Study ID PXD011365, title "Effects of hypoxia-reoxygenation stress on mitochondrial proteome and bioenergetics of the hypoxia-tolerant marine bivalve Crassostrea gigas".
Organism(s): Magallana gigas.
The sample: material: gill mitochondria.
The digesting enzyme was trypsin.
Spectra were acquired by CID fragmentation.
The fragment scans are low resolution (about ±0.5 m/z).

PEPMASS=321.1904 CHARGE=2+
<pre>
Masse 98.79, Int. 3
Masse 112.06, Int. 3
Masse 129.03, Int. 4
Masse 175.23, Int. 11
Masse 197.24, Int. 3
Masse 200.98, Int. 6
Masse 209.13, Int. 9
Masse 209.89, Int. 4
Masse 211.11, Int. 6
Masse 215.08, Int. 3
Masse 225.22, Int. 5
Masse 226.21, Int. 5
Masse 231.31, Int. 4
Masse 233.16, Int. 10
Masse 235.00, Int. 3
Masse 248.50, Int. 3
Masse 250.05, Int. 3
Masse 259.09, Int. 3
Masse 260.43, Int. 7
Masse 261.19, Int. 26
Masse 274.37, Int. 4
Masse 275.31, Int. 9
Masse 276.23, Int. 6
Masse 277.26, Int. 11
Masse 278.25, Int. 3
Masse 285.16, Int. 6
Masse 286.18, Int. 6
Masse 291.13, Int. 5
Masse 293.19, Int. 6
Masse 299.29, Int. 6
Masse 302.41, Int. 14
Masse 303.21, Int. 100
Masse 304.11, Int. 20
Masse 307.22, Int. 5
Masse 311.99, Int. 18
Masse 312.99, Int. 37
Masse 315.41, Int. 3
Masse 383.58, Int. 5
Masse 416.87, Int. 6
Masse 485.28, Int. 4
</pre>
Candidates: no reliable match